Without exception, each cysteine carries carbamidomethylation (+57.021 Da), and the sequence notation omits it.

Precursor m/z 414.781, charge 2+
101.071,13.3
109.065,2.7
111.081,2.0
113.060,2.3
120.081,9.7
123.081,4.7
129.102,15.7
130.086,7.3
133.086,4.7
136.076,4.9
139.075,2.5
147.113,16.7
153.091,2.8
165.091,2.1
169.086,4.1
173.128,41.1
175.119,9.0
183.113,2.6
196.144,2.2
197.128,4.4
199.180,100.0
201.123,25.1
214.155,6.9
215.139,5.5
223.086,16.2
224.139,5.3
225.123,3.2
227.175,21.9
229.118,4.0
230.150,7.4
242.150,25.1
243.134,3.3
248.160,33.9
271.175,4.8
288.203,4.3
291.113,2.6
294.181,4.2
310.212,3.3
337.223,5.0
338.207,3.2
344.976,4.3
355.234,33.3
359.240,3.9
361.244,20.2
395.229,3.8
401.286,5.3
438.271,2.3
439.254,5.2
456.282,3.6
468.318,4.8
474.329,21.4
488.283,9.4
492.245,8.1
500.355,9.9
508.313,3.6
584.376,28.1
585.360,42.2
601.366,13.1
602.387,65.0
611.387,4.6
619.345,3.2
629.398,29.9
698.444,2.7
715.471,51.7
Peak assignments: 147.113 = y1, 248.160 = y2, 361.244 = y3, 474.329 = y4, 602.387 = y5, 715.471 = y6, 227.175 = b2, 355.234 = b3, 468.318 = b4, 129.102 = y1-H2O, 130.086 = y1-NH3, 230.150 = y2-H2O, 584.376 = y5-H2O, 585.360 = y5-NH3, 698.444 = y6-NH3, 337.223 = b3-H2O, 338.207 = b3-NH3, 199.180 = a2, 197.128 = int IT-H2O, 214.155 = int LQ-CO, 215.139 = int IT, 242.150 = int LQ, 456.282 = int QLIT, 101.071 = imm Q
Peptide: LLQLITK
Assignment confidence: almost certain
PTMs: none
Calculated mass: 827.5480 Da
Explained intensity: 66%
Backbone bonds with an ion: 6 of 6
Source protein: Dynamin-1-like protein (DNM1L, O00429)
Residues: 333-339
Measured neutral mass: 827.547 Da
Specificity: one end was not made by the enzyme

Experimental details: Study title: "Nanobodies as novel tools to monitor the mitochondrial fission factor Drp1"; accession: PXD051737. The sample derives from Homo sapiens. Sample details: strain: U2OS; material: cell lysate pull-down (bound fraction); extract: nanotrap immunoprecipitation. For digestion, trypsin was used. The peptides were measured on Q Exactive HF. Processing: isotope clusters collapsed and converted to charge 1; other peaks left as measured.